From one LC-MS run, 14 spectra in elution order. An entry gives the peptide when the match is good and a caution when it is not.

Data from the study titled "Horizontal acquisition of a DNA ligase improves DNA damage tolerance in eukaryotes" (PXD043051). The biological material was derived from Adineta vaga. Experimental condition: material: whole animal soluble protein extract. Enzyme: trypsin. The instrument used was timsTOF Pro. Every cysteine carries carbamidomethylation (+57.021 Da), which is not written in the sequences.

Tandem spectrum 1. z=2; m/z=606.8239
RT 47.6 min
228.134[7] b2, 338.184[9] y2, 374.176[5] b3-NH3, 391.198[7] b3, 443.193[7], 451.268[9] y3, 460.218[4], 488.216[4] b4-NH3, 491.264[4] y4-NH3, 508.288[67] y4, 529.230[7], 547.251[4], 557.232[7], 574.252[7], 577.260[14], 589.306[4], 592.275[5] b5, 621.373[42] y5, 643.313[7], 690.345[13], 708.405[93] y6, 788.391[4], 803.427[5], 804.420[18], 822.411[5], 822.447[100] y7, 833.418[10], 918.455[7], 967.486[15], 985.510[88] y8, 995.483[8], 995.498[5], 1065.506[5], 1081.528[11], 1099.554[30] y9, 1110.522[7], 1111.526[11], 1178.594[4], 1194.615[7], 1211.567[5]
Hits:
1. LNYNSIGLYR, confident
Mods: none
Bond coverage: 8 of 9

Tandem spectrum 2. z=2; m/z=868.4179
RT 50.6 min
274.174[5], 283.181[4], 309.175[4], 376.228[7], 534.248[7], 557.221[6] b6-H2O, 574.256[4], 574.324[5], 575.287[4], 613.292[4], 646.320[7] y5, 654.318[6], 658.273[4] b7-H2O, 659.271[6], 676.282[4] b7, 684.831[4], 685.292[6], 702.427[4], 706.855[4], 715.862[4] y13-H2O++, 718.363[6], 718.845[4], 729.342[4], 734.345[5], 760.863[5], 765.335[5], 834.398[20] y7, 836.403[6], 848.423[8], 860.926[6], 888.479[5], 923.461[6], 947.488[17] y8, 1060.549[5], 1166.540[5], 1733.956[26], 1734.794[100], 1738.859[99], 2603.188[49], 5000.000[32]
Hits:
1. TDAESATLLTSNIDER, probable
Mods: none
Bond coverage: 4 of 15

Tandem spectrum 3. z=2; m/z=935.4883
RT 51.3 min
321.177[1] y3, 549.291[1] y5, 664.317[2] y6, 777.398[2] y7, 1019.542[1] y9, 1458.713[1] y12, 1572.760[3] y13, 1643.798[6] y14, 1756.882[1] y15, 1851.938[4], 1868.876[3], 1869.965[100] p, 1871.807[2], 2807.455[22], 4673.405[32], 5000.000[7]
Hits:
1. LIANYEFNKLDVESSK, probable
Mods: none
Bond coverage: 9 of 15

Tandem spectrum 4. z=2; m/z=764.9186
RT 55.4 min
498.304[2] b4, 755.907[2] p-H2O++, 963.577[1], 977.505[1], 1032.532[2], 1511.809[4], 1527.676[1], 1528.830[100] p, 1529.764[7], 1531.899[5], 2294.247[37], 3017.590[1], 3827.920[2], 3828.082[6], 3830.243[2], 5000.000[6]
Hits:
1. RLIDSMLNINPSR, possible

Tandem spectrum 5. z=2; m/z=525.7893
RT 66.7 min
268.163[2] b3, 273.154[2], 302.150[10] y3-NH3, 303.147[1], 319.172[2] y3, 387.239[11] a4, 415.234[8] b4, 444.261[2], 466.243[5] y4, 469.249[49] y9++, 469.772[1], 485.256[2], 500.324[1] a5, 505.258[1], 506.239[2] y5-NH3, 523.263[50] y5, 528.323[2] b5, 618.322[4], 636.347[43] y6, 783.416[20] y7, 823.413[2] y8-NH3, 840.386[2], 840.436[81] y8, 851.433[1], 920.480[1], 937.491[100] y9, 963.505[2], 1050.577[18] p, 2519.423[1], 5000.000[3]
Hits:
1. LPGFLGFGSR, confident
Mods: none
Bond coverage: 7 of 9

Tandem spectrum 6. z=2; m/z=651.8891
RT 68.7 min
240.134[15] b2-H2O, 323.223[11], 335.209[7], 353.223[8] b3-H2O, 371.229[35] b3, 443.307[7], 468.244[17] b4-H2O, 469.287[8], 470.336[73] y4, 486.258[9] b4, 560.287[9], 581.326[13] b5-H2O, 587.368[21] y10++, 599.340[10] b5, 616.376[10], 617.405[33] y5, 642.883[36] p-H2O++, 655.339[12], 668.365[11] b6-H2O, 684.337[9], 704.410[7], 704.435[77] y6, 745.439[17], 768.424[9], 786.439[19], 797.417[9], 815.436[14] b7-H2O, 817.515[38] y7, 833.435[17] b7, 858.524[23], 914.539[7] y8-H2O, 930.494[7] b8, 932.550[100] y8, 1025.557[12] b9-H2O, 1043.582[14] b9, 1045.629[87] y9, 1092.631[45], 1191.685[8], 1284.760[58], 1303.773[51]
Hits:
1. EKLDLSFPLIK, confident
Mods: none
Bond coverage: 9 of 10

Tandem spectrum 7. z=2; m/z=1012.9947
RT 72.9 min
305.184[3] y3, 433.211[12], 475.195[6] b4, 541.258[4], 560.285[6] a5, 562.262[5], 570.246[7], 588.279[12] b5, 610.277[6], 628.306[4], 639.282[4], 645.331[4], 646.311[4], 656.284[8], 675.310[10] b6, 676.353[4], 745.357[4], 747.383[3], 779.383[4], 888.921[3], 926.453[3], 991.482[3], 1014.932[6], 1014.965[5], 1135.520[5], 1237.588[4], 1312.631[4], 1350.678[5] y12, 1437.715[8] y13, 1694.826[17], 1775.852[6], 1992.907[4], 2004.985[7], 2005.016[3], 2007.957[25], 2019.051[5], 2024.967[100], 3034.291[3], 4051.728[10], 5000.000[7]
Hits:
1. SSWNISPTSTCLCLISAK, unlikely
2. SSWNLSPTSTCLCLISAK, unlikely
The I/L forms fit the peaks equally well.

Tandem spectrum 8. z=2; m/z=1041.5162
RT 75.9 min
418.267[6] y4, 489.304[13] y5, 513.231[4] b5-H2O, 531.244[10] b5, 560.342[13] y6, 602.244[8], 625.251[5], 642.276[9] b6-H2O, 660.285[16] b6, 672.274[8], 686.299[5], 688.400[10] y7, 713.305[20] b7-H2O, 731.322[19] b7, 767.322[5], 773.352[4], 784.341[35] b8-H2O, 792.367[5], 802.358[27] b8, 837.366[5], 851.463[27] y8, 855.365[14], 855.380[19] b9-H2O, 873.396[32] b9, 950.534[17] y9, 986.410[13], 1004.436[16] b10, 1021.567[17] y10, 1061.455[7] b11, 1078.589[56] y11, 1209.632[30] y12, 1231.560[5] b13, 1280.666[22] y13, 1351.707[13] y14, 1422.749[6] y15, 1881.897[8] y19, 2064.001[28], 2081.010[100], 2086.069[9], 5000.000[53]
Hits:
1. SLNTDEAAAMGAVYQAAALSK, likely
2. SLNTDEAAAMGAVYQAAAISK, unlikely
The I/L forms fit the peaks equally well.

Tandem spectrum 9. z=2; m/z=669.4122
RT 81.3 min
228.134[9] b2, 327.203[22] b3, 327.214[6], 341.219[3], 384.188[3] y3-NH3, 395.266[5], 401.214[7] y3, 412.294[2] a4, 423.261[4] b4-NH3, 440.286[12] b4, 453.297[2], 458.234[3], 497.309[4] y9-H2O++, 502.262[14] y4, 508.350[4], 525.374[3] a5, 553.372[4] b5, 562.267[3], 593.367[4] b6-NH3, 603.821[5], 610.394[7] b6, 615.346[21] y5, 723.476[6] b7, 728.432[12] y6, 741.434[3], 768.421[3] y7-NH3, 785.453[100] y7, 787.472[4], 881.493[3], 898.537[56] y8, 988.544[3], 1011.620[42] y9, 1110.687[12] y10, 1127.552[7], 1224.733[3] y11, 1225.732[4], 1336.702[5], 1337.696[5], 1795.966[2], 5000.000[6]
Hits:
1. INVLLGIITPER, likely
2. INVLLGLITPER, unlikely
The I/L forms fit the peaks equally well.

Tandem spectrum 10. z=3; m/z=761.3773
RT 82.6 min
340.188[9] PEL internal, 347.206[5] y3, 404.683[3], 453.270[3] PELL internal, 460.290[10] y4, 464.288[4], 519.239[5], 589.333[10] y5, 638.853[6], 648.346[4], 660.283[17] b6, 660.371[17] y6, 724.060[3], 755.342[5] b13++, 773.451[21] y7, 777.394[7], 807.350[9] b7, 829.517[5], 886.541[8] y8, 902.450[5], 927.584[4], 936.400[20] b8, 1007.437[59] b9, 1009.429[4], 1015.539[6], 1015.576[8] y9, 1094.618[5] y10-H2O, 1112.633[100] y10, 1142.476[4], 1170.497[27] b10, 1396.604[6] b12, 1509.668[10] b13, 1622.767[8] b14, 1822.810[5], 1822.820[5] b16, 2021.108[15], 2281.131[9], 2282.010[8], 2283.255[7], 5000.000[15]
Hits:
1. HHGNDVFEAYPELLAEIATR, confident
Mods: none
Bond coverage: 12 of 19

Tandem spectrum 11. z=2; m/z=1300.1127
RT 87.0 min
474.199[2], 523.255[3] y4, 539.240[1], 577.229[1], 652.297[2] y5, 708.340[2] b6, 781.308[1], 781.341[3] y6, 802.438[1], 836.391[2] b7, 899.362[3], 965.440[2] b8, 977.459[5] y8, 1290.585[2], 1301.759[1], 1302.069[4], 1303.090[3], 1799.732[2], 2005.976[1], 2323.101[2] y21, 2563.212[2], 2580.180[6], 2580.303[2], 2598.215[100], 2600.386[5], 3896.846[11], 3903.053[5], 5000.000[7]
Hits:
1. EFNFGLQEGLTGTDLPVEENDFK, probable
Mods: none
Bond coverage: 8 of 22

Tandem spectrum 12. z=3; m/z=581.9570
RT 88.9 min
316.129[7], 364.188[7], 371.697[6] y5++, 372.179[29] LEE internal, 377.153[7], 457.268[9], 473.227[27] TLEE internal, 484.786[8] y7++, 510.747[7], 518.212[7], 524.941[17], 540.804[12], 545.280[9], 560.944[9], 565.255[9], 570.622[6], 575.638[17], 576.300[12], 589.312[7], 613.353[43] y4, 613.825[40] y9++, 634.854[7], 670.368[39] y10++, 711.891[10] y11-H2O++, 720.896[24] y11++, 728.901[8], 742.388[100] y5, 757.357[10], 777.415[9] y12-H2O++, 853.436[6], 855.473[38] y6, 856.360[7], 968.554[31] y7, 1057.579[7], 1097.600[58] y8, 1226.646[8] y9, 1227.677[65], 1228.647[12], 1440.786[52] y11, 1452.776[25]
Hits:
1. GDMTLEELIEYFKR, confident
Mods: none
Bond coverage: 8 of 13

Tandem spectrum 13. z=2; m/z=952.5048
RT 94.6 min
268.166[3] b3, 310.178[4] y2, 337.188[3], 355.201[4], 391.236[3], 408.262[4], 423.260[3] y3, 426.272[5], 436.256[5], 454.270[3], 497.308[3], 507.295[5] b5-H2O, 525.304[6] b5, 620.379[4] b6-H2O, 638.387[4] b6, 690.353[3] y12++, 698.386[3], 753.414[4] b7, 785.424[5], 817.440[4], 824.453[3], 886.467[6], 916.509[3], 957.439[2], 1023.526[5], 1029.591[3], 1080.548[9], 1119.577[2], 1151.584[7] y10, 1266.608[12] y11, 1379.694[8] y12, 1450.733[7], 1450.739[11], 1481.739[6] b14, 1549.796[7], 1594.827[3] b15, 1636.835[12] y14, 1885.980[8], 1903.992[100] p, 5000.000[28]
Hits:
1. GPIKEIDLDRDDGGIYK, probable
Mods: none
Bond coverage: 6 of 16

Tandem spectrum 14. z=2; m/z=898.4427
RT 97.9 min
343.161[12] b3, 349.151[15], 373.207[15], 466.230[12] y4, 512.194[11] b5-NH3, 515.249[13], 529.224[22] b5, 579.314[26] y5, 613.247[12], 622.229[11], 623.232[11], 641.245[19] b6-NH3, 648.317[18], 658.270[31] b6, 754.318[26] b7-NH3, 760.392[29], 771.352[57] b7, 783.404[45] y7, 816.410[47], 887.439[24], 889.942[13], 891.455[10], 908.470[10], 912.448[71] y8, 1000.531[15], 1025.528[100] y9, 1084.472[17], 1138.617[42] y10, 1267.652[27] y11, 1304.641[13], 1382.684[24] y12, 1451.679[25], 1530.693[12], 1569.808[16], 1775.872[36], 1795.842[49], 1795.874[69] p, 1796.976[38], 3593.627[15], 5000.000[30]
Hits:
1. IDNADELLEGFLDGFK, confident
Mods: none
Bond coverage: 9 of 15